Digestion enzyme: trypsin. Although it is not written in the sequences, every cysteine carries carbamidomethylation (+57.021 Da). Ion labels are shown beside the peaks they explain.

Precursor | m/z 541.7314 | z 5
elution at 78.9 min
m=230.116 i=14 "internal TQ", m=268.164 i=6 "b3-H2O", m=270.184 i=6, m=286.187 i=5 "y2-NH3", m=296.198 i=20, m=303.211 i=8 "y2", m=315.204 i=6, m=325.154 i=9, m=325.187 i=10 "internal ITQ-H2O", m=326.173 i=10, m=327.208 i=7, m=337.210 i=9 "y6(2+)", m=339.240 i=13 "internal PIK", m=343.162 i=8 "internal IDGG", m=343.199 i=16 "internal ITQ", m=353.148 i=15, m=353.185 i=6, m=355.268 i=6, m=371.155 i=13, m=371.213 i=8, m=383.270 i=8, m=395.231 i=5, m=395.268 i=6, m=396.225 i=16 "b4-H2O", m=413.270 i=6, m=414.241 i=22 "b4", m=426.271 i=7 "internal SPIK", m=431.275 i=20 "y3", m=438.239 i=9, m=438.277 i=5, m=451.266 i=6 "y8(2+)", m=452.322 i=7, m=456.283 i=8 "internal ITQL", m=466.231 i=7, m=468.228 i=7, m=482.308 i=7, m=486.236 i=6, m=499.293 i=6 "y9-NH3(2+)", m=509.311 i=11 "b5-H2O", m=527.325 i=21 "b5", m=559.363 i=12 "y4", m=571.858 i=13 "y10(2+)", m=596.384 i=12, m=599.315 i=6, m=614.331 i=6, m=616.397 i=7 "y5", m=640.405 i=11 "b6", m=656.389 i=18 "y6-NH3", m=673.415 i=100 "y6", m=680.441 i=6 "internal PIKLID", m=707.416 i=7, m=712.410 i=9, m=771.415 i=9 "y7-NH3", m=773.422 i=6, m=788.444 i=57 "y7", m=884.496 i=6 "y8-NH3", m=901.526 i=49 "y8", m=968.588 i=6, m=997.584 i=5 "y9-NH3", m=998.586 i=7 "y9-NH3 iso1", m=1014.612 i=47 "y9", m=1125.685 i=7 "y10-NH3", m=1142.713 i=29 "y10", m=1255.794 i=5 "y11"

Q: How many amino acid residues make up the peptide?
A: 25 residues.

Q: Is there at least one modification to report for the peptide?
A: Negative.

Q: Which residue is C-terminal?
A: Arginine, R.

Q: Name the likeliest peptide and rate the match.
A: AITQLILNLVEGSPIKLIDGGKQKR - very high, 99%